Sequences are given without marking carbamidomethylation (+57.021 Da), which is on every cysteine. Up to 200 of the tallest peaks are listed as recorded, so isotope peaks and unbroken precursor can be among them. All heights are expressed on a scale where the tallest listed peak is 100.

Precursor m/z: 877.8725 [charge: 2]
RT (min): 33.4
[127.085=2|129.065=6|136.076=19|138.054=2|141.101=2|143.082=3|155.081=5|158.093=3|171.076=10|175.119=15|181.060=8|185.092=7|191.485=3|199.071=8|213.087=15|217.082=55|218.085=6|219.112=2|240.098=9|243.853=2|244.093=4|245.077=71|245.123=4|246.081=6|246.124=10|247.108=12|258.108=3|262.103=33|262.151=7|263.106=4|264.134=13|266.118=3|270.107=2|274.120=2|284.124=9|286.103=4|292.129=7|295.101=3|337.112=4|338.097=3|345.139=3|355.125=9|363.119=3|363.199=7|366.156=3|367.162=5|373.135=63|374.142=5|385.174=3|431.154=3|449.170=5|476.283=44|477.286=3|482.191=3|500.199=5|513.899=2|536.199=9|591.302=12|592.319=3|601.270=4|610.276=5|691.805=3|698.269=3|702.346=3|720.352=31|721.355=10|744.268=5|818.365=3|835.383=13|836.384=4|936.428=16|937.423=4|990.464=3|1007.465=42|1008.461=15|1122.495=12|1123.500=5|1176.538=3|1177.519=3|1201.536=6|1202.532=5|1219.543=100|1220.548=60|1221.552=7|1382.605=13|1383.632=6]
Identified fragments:
175.119  y1
262.151  y2
363.199  y3
476.283  y4
720.352  y6
835.383  y7
936.428  y8
1007.465  y9
1122.495  y10
1219.543  y11
610.276  y11 2+
1382.605  y12
691.805  y12 2+
245.077  b2
373.135  b3
536.199  b4
158.093  y1-NH3
245.123  y2-NH3
702.346  y6-H2O
1201.536  y11-H2O
601.270  y11-H2O 2+
355.125  b3-H2O
217.082  a2
345.139  a3
185.092  int(PD-CO)
213.087  int(PD)
240.098  int(EQ-H2O)
258.108  int(EQ)
264.134  int(QY-CO)
284.124  int(PDA)
292.129  int(QY)
385.174  int(PDAT)
500.199  int(PDATD)
136.076  Imm-Y
218.085  a2 M+1
246.081  b2 M+1
374.142  b3 M+1
477.286  y4 M+1
721.355  y6 M+1
836.384  y7 M+1
937.423  y8 M+1
1008.461  y9 M+1
1123.500  y10 M+1
1202.532  y11-H2O M+1
1220.548  y11 M+1
1221.552  y11 M+2
Likeliest peptide: DEQYPDATDEDLTSR
Match confidence: 0.99
Elemental formula: C71H107N19O33; Calculated monoisotopic mass: 1753.7279 Da; Precursor mass error: +1.5 ppm; Matched intensity: 79%; Backbone bonds with an ion: 12 of 14; Protein match: Osteopontin (Spp1, P08721); Stretches of unproven order: D1-E2, E10-D11

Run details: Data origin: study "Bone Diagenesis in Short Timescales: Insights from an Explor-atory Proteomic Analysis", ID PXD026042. Organism(s): Rattus rattus. Exploratory bottom-up proteomics of rat limb bones to see how post-mortem conditions affect bone protein decay over short forensic timescales. Whole carcasses and excised fleshed limbs were exposed on a plastic surface, and defleshed bones were buried in soil. Samples were retrieved at intervals over 28 weeks, with 0-week controls. Conditions of this sample: material: limb bone; extract: acid-insoluble guanidine hydrochloride extract. The peptides come from proteins digested with trypsin. Analysis was carried out on Q Exactive HF.